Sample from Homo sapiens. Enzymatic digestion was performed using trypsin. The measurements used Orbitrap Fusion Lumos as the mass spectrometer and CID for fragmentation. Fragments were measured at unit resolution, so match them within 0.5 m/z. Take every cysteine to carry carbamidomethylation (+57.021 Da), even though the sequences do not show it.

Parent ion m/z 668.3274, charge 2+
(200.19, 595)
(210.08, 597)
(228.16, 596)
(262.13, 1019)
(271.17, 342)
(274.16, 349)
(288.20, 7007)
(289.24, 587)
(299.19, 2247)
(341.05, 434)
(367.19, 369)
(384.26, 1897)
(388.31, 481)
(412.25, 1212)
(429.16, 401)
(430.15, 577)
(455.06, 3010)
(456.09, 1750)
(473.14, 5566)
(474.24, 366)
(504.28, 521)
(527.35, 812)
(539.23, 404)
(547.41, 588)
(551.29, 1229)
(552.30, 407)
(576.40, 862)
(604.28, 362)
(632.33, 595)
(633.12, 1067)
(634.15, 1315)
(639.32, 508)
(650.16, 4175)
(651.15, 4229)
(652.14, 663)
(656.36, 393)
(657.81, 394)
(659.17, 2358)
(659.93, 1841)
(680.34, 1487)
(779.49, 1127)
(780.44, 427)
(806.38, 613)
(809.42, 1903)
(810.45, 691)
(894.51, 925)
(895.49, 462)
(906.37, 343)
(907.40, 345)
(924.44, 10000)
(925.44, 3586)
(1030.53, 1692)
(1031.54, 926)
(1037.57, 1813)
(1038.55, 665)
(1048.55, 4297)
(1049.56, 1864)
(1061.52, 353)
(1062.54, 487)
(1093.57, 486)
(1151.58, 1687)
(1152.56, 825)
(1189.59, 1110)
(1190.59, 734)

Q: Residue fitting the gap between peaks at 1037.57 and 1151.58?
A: Difference 114.01, in line with asparagine (N) (residue mass 114.04).

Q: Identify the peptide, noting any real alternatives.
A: LANIDEEM[Dioxidation]LQK 0.90

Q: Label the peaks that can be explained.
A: a3 = 271.17, b3 = 299.19, a4 = 384.26, y3 = 388.31, b4 = 412.25, b5 = 527.35, y4 = 551.29, y4 13C = 552.30, y9²⁺ = 576.40, b6-NH3 = 639.32, b6 = 656.36, precursor-H2O²⁺ = 659.17, y5 = 680.34, y6 = 809.42, y6 13C = 810.45, y7-H2O = 906.37, y7-NH3 = 907.40, y7 = 924.44, y7 13C = 925.44, y8 = 1037.57, y8 13C = 1038.55, b9 = 1061.52, y9 = 1151.58, y9 13C = 1152.56, b10 = 1189.59, b10 13C = 1190.59

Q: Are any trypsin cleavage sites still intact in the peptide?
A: None present.

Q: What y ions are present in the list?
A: y3, y4, y5, y6, y7, y8 and y9.

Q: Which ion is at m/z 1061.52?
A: m/z 1061.52 represents b9, namely the first 9 residues (LANIDEEML), charge 1+.

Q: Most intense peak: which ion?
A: The peak at m/z 924.44 is the ion y7, which here means the last 7 residues (DEEMLQK), charge 1+.